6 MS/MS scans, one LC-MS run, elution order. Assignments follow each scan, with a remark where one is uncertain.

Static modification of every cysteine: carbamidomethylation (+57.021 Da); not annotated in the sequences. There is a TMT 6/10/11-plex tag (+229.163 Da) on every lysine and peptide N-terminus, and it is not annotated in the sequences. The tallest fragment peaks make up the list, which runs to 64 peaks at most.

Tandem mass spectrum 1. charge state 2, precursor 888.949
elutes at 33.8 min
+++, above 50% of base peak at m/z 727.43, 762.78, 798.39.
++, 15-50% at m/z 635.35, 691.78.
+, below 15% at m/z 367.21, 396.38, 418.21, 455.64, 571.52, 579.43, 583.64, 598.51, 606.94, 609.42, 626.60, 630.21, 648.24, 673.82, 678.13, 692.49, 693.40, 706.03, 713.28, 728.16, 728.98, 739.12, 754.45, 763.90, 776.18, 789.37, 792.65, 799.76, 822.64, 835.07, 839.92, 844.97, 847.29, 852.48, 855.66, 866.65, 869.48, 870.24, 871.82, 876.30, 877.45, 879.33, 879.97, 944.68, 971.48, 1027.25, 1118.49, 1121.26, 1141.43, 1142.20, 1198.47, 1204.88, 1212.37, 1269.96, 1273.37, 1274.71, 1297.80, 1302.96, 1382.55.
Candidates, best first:
- HLVCSSGGNAGIAAAY: 99%
Share of listed intensity explained: 66%; Bonds covered: 10 of 15
Fragment ions:
m/z 727.43: b13^2
m/z 762.78: b14^2
m/z 798.39: b15^2 or a5
m/z 635.35: b11^2
m/z 691.78: b12^2
m/z 1212.37: b10
m/z 606.94: b10^2
m/z 789.37: b15-H2O^2 or y9-H2O
m/z 1382.55: b12
m/z 739.12: b4
m/z 579.43: b3
m/z 1141.43: b9
m/z 367.21: b1
m/z 879.97: precursor-H2O^2
m/z 1198.47: y13
m/z 1027.25: b8

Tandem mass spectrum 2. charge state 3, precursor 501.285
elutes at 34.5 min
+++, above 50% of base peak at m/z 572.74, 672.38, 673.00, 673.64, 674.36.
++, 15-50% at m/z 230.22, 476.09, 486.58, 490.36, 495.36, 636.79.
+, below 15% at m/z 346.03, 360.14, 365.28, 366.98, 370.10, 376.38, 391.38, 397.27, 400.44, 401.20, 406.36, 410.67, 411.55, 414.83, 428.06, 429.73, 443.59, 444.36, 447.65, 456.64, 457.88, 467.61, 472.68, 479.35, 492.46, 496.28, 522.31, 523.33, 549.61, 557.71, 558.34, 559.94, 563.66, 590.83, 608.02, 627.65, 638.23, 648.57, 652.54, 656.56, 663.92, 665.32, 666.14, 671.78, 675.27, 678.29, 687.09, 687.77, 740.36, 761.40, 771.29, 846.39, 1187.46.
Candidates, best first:
- GTAVVNGEFK, carrying a sodium ion in place of a proton (+21.982 Da) at an undetermined site: 90%
Fragment ions:
m/z 674.36: y3
m/z 495.36: precursor-H2O^3
m/z 230.22: b3^2
m/z 490.36: b8^2
m/z 523.33: y2
m/z 376.38: y1
m/z 558.34: b4
m/z 472.68: y6^2
m/z 522.31: y7^2
m/z 360.14: a2
m/z 557.71: y8^2
m/z 675.27: y3 isotope

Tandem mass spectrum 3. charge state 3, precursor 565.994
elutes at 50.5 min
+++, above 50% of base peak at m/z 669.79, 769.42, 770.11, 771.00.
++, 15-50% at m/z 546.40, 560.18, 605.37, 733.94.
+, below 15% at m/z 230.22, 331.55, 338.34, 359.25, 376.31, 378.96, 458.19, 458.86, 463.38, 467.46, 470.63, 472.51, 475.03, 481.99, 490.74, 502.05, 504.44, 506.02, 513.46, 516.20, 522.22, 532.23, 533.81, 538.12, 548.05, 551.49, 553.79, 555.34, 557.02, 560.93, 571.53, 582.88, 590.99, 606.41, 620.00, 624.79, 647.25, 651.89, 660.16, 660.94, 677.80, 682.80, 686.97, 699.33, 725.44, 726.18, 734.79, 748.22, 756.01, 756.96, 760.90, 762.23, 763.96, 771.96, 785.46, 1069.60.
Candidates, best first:
- EVLQQLETQK with a sodium ion in place of a proton (+21.982 Da); the site is not settled: 90%
Fragment ions:
m/z 669.79: y9^2
m/z 546.40: b7^2
m/z 605.37: y3
m/z 560.18: precursor-H2O^3
m/z 376.31: y1
m/z 620.00: y8^2
m/z 458.19: b2
m/z 651.89: b9-H2O^2
m/z 504.44: y2
m/z 699.33: b4
m/z 606.41: y3 isotope

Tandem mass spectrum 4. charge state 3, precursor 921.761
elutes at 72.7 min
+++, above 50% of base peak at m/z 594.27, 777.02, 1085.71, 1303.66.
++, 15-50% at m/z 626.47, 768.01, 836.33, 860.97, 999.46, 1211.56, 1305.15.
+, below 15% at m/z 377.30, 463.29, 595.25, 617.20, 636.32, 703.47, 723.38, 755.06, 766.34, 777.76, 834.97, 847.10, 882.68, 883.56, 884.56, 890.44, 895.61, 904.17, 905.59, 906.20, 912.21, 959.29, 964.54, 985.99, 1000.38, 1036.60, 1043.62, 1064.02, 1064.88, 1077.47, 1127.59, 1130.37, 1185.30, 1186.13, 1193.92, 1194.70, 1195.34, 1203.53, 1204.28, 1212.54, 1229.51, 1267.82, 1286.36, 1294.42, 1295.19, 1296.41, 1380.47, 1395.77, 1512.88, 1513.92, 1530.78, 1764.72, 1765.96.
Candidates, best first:
- FQMSLYPDATEGENYGDMSK plus a sodium ion in place of a proton (+21.982 Da), site not determined: 90%
Fragment ions:
m/z 777.02: y12^2
m/z 1085.71: b17^2
m/z 594.27: y3
m/z 1211.56: b8
m/z 999.46: b6
m/z 860.97: b13^2
m/z 768.01: b11^2 or y12-H2O^2
m/z 836.33: b5
m/z 1064.88: y17^2
m/z 595.25: y3 isotope
m/z 636.32: b3
m/z 1229.51: y9
m/z 1194.70: b19^2
m/z 1130.37: y18^2
m/z 723.38: b4
m/z 377.30: b1
m/z 964.54: y15^2
m/z 463.29: y2
m/z 1764.72: y14
m/z 766.34: y5
m/z 1000.38: b6 isotope
m/z 1193.92: y19^2
m/z 1380.47: y10

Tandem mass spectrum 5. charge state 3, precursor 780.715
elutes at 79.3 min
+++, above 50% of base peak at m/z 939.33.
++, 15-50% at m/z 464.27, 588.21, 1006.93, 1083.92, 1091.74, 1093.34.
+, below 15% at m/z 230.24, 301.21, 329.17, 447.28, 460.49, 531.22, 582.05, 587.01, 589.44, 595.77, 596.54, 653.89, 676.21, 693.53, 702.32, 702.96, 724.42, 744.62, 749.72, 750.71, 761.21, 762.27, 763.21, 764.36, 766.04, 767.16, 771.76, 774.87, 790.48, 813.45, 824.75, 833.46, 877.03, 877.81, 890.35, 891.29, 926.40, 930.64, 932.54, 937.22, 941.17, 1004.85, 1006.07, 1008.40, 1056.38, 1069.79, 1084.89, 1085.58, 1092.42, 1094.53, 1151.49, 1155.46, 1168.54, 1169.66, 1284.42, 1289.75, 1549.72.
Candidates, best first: no confident match

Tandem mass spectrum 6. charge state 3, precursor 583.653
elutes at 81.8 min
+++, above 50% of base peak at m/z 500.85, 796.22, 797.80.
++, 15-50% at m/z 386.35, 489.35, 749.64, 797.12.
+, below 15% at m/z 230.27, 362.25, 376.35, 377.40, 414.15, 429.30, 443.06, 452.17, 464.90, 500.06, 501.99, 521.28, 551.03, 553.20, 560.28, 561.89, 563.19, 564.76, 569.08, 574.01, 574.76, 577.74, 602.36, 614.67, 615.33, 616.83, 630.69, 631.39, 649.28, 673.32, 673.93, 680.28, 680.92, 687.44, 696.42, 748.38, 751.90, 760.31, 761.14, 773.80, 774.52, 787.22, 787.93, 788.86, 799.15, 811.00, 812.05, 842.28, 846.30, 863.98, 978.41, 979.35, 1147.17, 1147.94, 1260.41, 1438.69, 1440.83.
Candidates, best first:
- CMQLTDFILK and a sodium ion in place of a proton (+21.982 Da), position not fixed by the fragments: 40%
- anything else: 60%
Fragment ions:
m/z 500.85: b6^2
m/z 749.64: y4
m/z 489.35: y2
m/z 687.44: b9^2
m/z 376.35: y1
m/z 630.69: b8^2
m/z 577.74: precursor-H2O^3
m/z 602.36: y3
m/z 680.28: y9^2
m/z 551.03: y7^2
m/z 615.33: y8^2
m/z 377.40: y1 isotope

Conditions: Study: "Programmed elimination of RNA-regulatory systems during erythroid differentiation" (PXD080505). The study covers Homo sapiens and Mus musculus. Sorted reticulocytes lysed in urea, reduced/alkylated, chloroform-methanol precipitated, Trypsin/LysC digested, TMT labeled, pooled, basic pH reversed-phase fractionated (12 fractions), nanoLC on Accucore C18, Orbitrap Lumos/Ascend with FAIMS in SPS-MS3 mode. Sample conditions: material: sorted blood reticulocytes; method: TMT multiplexed, SPS-MS3 with FAIMS; fraction: BPRP fraction 06. Protease: trypsin. Which fragmentation method? CID. MS2 resolution: low (0.5 m/z tolerance).